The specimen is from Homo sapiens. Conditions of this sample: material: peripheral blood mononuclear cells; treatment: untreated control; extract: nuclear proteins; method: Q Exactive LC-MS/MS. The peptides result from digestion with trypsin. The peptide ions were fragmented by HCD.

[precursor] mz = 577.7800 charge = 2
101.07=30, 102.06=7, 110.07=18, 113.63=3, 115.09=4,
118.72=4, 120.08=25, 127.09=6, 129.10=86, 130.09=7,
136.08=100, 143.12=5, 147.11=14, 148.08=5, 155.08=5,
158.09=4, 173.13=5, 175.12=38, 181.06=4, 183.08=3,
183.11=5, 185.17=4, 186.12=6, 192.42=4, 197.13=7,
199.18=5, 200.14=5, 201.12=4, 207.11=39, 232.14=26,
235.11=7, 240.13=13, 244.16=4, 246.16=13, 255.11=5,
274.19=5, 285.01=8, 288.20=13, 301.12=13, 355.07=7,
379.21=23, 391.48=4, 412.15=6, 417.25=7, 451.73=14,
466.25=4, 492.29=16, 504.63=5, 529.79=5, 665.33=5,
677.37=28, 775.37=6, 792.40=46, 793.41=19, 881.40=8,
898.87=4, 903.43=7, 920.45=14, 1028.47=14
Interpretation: YAQN[+0.9840]GQLFGR
Confidence in the match: 0.90
Other contenders: none
Modifications: deamidation on N4
Elemental formula: C51H75N15O16
Calculated mass: 1153.5516 Da
Error: -5.3 ppm
Matched intensity: 53%
Protein: Probable helicase with zinc finger domain (HELZ, P42694)
Position in protein: 501-510
Measured neutral mass: 1153.545 Da
Order not fixed by the main ion series: Y1-A2, G5-Q6
Matched peaks:
101.07=30 <immonium Q>, 102.06=7 <none>, 110.07=18 <none>, 113.63=3 <none>, 115.09=4 <none>,
118.72=4 <none>, 120.08=25 <immonium F>, 127.09=6 <none>, 129.10=86 <none>, 130.09=7 <none>,
136.08=100 <immonium Y>, 143.12=5 <none>, 147.11=14 <none>, 148.08=5 <none>, 155.08=5 <none>,
158.09=4 <y1-17>, 173.13=5 <none>, 175.12=38 <y1>, 181.06=4 <none>, 183.08=3 <none>,
183.11=5 <none>, 185.17=4 <none>, 186.12=6 <none>, 192.42=4 <none>, 197.13=7 <none>,
199.18=5 <none>, 200.14=5 <none>, 201.12=4 <none>, 207.11=39 <a2>, 232.14=26 <y2>,
235.11=7 <b2>, 240.13=13 <none>, 244.16=4 <none>, 246.16=13 <none>, 255.11=5 <none>,
274.19=5 <none>, 285.01=8 <none>, 288.20=13 <none>, 301.12=13 <int(QN[+0.9840]G)>, 355.07=7 <none>,
379.21=23 <y3>, 391.48=4 <none>, 412.15=6 <none>, 417.25=7 <none>, 451.73=14 <none>,
466.25=4 <none>, 492.29=16 <y4>, 504.63=5 <none>, 529.79=5 <none>, 665.33=5 <none>,
677.37=28 <y6>, 775.37=6 <y7-17>, 792.40=46 <y7>, 793.41=19 <none>, 881.40=8 <none>,
898.87=4 <none>, 903.43=7 <y8-17>, 920.45=14 <y8>, 1028.47=14 <none>